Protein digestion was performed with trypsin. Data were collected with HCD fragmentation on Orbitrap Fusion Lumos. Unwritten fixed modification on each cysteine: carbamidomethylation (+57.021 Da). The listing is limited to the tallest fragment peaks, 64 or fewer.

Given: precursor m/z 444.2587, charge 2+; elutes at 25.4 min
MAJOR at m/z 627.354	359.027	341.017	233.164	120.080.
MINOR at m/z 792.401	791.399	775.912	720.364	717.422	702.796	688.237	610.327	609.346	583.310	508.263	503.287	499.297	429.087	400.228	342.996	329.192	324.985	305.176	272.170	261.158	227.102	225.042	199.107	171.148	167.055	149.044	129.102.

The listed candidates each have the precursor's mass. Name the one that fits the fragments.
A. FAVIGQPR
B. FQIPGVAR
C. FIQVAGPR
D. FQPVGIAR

C.

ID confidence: 0.99
Explained peaks: 272.170 y(2), 329.192 y(3), 400.228 y(4), 499.297 y(5), 627.354 y(6), 261.158 b(2), 610.327 y(6)-NH3, 233.164 a(2), 120.080 imm. F